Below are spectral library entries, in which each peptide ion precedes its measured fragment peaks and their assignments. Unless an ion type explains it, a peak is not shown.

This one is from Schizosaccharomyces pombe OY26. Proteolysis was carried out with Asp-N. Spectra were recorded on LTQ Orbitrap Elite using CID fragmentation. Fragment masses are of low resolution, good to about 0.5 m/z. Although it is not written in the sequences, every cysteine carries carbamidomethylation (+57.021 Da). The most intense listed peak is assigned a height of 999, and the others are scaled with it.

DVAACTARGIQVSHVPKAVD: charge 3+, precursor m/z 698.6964
529.23 494 y5
765.58 484 y7
905.21 353 y17^2
931.77 300 b18^2
940.77 999 y18^2
990.31 674 y19^2
P(correct): 99%

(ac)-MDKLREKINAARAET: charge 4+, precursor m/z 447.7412
146.11 30 a1
174.10 39 b1
472.46 245 b7^2
476.36 44 y4
501.06 244 y13^3
539.19 999 y14^3
547.43 93 y5
551.63 87 y10^2 or b14-17^3
557.26 321 b14^3
618.32 48 y6
619.46 25 y6 iso1
732.31 30 y7
P(correct): 99%

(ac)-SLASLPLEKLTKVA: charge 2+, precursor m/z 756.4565
225.10 142 b2-18
314.14 275 b3
383.18 781 b4-18
384.29 167 b4-18 iso1
401.25 112 b4 or y4-17
496.26 335 b5-18
499.87 121 y9^2
659.56 117 y6
712.06 611 b13^2
788.61 133 y7
998.53 999 y9
999.57 507 y9 iso1
1094.61 160 b10
1195.54 277 b11
1196.63 136 b11 iso1
P(correct): 99%

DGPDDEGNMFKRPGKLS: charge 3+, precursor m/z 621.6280
385.16 23 b4
500.15 26 b5
501.34 44 y5
532.28 118 y9^2 or y14^3
564.61 999 y15^3
577.49 85 y16-18^3
583.50 421 y16^3
682.48 324 y12^2
739.87 180 y13^2
797.72 235 y14^2
846.35 180 y15^2
P(correct): 99%